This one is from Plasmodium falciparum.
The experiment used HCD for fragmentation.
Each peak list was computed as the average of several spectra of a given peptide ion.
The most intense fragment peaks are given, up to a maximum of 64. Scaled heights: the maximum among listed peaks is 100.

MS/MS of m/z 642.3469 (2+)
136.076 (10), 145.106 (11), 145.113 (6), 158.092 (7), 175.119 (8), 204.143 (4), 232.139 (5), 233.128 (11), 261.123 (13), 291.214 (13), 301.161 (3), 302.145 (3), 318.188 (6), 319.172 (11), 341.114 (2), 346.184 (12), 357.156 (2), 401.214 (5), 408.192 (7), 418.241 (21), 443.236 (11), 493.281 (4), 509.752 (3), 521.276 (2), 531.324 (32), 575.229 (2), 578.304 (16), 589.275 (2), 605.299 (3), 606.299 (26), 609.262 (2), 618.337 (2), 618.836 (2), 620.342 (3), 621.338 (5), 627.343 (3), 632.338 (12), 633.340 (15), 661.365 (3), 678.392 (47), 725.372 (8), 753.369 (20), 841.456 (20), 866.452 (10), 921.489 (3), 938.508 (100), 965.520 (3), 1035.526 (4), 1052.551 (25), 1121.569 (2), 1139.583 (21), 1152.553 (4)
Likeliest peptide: (itraq4)-SNPYFIVGSR, 0.99
Mods: an iTRAQ 4-plex tag on the N-terminus
Formula: C56[13C]3H90N15[15N]O16
Peak labels: y1 = 175.119, y3 = 319.172, y4 = 418.241, y5 = 531.324, y6 = 678.392, y7 = 841.456, y8 = 938.508, y9 = 1052.551, b1 = 232.139, b2 = 346.184, b3 = 443.236, b4 = 606.299, b5 = 753.369, b6 = 866.452, b7 = 965.520, y1-NH3 = 158.092, y3-H2O = 301.161, y3-NH3 = 302.145, y4-NH3 = 401.214, y6-NH3 = 661.365, y8-NH3 = 921.489, y9-NH3 = 1035.526, b4-NH3 = 589.275, a2 = 318.188, a4 = 578.304, a5 = 725.372, precursor-H2O^2 = 633.340, int(PY-CO) = 233.128, int(PY) = 261.123, int(PYF) = 408.192, int(PYFI) = 521.276, int(PYFIV) = 620.342, Imm-Y = 136.076, cleaved tag = 145.106